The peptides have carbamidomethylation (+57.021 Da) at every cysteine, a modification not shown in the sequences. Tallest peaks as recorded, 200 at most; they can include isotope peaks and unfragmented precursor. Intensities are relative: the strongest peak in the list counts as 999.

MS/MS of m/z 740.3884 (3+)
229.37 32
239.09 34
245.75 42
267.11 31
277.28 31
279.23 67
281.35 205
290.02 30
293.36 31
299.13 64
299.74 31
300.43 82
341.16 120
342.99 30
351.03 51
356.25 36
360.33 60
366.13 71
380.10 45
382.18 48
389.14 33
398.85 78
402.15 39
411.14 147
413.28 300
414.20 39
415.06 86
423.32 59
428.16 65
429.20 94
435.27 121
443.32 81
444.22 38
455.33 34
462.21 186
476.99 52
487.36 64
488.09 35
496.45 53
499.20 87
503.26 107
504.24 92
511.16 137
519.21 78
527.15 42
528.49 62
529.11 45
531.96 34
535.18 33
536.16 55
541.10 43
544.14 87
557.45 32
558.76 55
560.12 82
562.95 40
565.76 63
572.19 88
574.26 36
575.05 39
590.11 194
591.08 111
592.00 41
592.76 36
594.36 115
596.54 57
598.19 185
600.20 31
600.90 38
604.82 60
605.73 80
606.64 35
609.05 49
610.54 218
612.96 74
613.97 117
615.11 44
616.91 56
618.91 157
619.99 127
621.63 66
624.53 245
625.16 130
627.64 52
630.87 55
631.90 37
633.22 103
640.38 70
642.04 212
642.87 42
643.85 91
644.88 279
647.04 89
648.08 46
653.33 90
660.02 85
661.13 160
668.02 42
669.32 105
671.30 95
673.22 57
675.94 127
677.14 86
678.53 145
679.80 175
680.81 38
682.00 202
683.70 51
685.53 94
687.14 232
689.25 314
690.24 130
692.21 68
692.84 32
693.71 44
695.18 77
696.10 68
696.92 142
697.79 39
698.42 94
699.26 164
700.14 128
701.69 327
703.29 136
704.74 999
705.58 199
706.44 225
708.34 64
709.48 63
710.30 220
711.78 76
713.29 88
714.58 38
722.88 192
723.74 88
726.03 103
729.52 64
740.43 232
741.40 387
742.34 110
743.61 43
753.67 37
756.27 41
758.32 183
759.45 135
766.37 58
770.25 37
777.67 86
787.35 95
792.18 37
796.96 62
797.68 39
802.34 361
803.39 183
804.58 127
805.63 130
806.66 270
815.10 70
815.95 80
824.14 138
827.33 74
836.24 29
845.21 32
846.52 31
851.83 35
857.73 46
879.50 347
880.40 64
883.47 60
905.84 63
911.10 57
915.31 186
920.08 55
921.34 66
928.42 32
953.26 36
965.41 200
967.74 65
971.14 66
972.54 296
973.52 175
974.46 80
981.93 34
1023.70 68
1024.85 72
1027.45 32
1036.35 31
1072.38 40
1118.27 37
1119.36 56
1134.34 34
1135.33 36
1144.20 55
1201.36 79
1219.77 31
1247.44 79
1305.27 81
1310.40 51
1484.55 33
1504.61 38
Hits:
- IKGDDTAVGYNIGILVQATDR, 99%
Modifications: none
Formula: C96H159N27O33
Error: -7.2 ppm
Intensity explained: 21%
Backbone bonds with an ion: 10 of 20
From protein: Long-chain fatty acid transporter (PP_1689, Q88M85)
Order not fixed by the main ion series: I1-G3, T6-V8, Y10-I12, G13-I14, A18-T19, D20-R21
Peaks accounted for: [(290.02, "y2"), (299.13, "b3"), (429.20, "b9^2+"), (462.21, "y4"), (511.16, "b5-H2O or b10^2+"), (529.11, "b5"), (572.19, "y5-H2O"), (590.11, "y5"), (624.53, "b12^2+"), (643.85, "b13-H2O^2+"), (671.30, "y6-H2O"), (682.00, "y12^2+"), (689.25, "y6"), (690.24, "y6 13C"), (710.30, "y13^2+"), (802.34, "y7"), (803.39, "y7 13C"), (879.50, "b17^2+"), (915.31, "y8 or b18^2+"), (965.41, "b19^2+"), (972.54, "y9"), (973.52, "y9 13C"), (1247.44, "b12")]

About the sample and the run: The sample comes from Pseudomonas putida KT2440. Sample conditions: strain: KT2440; material: PHA granules; medium: M63 nitrogen-limited minimal medium with 15 mM sodium octanoate; time: 24 hours; extract: glycerol gradient granule isolation. Enzymatic digestion was performed using trypsin. Fragment spectra were generated by CID and measured on LTQ Orbitrap Velos. Fragment m/z values are accurate only to about 0.5.